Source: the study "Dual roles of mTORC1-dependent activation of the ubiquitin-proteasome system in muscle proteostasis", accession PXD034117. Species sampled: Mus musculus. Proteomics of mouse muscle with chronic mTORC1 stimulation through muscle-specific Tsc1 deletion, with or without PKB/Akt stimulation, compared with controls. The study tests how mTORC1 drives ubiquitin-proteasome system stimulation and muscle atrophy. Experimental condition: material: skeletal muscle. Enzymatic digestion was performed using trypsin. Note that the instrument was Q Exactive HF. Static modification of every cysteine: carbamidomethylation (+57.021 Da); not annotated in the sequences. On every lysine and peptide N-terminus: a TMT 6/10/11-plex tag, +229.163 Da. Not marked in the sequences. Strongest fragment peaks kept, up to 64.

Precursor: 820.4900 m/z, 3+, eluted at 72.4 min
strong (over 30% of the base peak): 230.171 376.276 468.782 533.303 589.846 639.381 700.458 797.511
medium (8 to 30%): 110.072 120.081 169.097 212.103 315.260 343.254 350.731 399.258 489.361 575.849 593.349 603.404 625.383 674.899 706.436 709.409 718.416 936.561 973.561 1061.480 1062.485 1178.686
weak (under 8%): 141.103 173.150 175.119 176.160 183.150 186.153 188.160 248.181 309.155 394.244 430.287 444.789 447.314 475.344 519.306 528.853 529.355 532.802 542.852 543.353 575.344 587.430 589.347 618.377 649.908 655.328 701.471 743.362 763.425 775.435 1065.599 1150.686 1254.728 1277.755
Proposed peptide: SKFDELVASNLPPNLK - 0.99
Elemental formula: C104[13C]12H190N23[15N]3O31 | Explained intensity: 65% | Bond coverage: 12 of 15 | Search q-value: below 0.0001 | Source protein: Large ribosomal subunit protein mL50 (Mrpl50, Q8VDT9) | Location: 139-154 | Species: Mus musculus
Fragment assignments: immonium F at 120.081, PN internal at 212.103, cleaved tag at 230.171, PPN internal at 309.155, y4²⁺ at 350.731, y1 at 376.276, y5²⁺ at 399.258, b4²⁺ at 468.782, y2 at 489.361, b5²⁺ at 533.303, b6²⁺ at 589.846, y3 at 603.404, b7²⁺ at 639.381, b8²⁺ at 674.899, y4 at 700.458, b9-H2O²⁺ at 709.409, b9²⁺ at 718.416, b10²⁺ at 775.435, y5 at 797.511, b4 at 936.561, b5 at 1065.599, a6 at 1150.686, b6 at 1178.686, b7 at 1277.755